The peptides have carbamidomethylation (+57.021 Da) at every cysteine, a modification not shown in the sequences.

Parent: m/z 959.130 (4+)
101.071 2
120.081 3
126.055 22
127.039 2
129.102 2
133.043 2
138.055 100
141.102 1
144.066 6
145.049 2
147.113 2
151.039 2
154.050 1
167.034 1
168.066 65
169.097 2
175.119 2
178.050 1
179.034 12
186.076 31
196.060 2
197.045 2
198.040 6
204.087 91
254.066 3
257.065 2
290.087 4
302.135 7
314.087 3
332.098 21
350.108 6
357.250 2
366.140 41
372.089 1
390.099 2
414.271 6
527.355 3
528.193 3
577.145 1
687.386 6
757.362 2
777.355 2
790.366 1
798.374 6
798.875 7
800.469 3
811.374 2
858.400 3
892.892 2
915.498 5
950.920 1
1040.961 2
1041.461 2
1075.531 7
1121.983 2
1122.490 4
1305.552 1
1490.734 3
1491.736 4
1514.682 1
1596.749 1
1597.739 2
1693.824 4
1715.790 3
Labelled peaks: 129.102 -> y1-18, 133.043 -> immonium C(cam), 138.055 -> HexNAc fragment, 144.066 -> HexNAc fragment, 147.113 -> y1, 168.066 -> HexNAc-2H2O, 186.076 -> HexNAc-H2O, 204.087 -> HexNAc, 290.087 -> NeuGc-H2O, 357.250 -> y3, 366.140 -> HexHexNAc, 414.271 -> y4, 527.355 -> y5, 528.193 -> Hex2HexNAc, 687.386 -> y6, 800.469 -> y7, 915.498 -> y8, 1075.531 -> y9, 1490.734 -> Y0, 1491.736 -> Y0 13C, 1693.824 -> Y1
Proposed sequence: NSTLCDLCIGPLK, glycosylated (about 2342 Da of glycan, composition uncertain), taking the precursor as the M+1 isotope peak (90%)

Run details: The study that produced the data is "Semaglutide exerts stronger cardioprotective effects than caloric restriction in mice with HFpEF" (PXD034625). Species sampled: Mus musculus. Conditions of this sample: material: blood plasma. The enzyme used for digestion was trypsin. Fragmentation | HCD.